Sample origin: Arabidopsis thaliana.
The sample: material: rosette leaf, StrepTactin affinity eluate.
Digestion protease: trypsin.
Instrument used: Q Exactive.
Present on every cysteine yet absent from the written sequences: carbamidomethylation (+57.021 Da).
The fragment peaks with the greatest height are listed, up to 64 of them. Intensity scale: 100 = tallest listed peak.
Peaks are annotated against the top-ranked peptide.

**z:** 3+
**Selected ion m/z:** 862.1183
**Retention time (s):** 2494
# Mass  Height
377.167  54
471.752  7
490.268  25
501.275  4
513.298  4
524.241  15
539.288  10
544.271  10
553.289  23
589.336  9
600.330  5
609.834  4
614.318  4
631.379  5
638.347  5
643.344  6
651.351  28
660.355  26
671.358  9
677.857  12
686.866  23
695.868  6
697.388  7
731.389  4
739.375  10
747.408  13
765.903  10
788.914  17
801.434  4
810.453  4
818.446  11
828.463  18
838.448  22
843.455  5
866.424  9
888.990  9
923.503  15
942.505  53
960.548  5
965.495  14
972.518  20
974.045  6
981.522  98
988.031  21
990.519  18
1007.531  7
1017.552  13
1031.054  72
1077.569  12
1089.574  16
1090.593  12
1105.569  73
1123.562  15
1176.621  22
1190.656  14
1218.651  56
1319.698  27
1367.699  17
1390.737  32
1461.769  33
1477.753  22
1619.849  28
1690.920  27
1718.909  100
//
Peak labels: y4+ (377.167), b8++ (471.752), int KDVF (490.268), y5+ (524.241), b9++ (553.289), b10++ (609.834), b5+ (614.318), b11-H2O++ (651.351), b11++ (660.355), b12-H2O++ (686.866), b12++ (695.868), b13++ (731.389), b14-H2O++ (765.903), b7-H2O+ (810.453), b7+ (828.463), y8+ (866.424), b8+ (942.505), y9+ (965.495), b18-H2O++ (972.518), b18++ (981.522), b19++ (1031.054), a9+ (1077.569), b9+ (1105.569), y11+ (1123.562), a10+ (1190.656), b10+ (1218.651), b11+ (1319.698), b12+ (1390.737), b13+ (1461.769), b15+ (1619.849), a16+ (1690.920), b16+ (1718.909)
Interpretation: ETLRNTLNYLTAASAVKDVFPSSS [0.99]
Elemental formula: C113H182N30O39
Share of listed intensity explained: 73%
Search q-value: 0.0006
Residues whose order the peaks leave open: E1-N5, T6-L7, S14-A15, K17-D18, P21-S24